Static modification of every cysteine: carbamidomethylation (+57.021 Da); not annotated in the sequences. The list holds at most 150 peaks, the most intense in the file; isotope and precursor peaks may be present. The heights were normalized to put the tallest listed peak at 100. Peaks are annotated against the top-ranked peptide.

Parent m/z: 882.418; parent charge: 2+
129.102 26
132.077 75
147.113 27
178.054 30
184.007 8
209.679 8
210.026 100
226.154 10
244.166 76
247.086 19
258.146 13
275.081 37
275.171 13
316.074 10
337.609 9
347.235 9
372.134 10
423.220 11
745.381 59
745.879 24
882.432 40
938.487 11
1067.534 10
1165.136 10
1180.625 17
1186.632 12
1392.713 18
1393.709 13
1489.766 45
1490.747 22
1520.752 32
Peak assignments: y1 (147.113); y2 (275.171); y8 (938.487); y9 (1067.534); y10 (1180.625); y12 (1392.713); y13 (1489.766); y13++ (745.381); b2 (275.081); b3 (372.134); y1-H2O (129.102); y2-NH3 (258.146); a2 (247.086); PPDL internal (423.220); y13++ isotope (745.879); y12 isotope (1393.709)
Possible identities:
- NCPPDLETYNATLQK, 0.99
Mods: only the fixed ones | Matched intensity: 44% | Cleavages seen: 7 of 14 | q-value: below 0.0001 | Observed mass: 1762.821 Da

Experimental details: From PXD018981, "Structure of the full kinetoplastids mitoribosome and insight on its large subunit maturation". Species in the dataset: Leishmania tarentolae and Trypanosoma cruzi cruzi. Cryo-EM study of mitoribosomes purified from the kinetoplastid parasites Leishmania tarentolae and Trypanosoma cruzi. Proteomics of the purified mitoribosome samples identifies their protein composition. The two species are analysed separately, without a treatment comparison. The protease used was trypsin. These are HCD spectra acquired on Q Exactive.